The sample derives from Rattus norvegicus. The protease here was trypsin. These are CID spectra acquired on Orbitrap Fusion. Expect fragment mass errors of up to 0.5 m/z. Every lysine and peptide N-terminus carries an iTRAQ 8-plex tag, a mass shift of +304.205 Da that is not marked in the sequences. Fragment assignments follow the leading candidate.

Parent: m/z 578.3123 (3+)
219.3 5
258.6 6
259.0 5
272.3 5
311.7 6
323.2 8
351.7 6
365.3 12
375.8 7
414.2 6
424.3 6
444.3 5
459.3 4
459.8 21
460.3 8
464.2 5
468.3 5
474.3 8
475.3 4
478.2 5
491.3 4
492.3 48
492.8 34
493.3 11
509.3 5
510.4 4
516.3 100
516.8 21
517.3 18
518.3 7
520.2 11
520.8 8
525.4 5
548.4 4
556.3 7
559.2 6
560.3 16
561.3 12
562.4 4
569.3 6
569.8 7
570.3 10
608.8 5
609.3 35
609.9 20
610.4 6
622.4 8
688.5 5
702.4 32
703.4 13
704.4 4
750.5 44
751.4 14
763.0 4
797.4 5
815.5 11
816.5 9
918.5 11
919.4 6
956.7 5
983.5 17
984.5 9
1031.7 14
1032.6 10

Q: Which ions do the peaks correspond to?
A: [(516.3, "y4"), (492.3, "y8++"), (750.5, "b4"), (609.3, "b8++"), (702.4, "y5"), (459.8, "b6++"), (516.8, "b7++"), (983.5, "y8"), (1031.7, "b7"), (751.4, "b4 M+1"), (703.4, "y5 M+1"), (918.5, "b6"), (815.5, "y6"), (1032.6, "b7 M+1"), (984.5, "y8 M+1"), (622.4, "b3"), (556.3, "y9++"), (351.7, "y5++"), (919.4, "b6 M+1"), (509.3, "b2"), (272.3, "y2")]

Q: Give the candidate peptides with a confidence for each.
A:
1) FGLQPALWPM[Oxidation]PR	99%

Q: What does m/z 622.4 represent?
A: Ion b3 is the peak at m/z 622.4: the first 3 residues (FGL), charge 1+.

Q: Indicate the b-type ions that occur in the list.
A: b2, b3, b4, b6, b7 and b8.

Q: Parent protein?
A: Beta-hexosaminidase subunit beta (Hexb, Q6AXR4), residues 28 to 39 (other genes whose proteins hold it: 1).